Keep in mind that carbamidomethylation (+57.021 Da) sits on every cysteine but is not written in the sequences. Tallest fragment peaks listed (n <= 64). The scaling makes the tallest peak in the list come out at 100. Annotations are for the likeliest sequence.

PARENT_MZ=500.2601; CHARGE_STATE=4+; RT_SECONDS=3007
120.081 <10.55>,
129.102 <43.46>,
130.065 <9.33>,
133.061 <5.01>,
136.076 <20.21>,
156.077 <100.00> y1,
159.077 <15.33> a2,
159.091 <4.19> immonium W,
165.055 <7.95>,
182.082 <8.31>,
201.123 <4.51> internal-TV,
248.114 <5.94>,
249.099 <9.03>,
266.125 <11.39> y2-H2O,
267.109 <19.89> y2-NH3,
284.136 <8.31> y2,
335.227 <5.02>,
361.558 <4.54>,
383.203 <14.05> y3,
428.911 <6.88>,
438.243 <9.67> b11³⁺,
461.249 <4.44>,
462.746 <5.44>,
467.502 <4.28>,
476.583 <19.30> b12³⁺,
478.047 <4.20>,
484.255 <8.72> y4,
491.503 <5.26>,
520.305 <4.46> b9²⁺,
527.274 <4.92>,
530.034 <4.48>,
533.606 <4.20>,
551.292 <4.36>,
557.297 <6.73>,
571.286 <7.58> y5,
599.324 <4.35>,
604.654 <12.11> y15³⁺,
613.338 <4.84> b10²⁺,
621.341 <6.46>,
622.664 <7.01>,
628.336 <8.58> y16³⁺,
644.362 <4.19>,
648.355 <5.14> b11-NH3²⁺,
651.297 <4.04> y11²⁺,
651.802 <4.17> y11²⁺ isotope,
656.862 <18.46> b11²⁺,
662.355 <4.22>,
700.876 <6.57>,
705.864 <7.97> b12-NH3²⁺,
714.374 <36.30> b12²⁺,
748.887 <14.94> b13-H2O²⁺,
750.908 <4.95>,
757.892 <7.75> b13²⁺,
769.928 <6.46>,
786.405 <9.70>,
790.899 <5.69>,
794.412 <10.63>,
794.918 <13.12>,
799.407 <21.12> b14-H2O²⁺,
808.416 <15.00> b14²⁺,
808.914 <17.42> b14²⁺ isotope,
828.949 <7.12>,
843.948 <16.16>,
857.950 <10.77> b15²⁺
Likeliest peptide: DAKRLIGREWSDSTVQH
P(correct): 99%
Alternative assignments: none
Modified residues: none
Precursor mass error: +1.7 ppm
Matched intensity: 59%
Backbone bonds with an ion: 11 of 16
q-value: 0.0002
Residues the ladder does not order: K3-I6, G7-E9

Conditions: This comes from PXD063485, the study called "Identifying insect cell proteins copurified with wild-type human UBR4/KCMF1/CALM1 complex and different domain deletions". The sample originates from Trichoplusia ni. Sample conditions: strain: High Five cells; material: purified recombinant human UBR4/KCMF1/CALM1 complex with copurified insect proteins; extract: HisTrap affinity and size-exclusion purification. Digestion enzyme: Asp-N. The peptide ions were fragmented by HCD; the mass spectrometer was Orbitrap Exploris 480.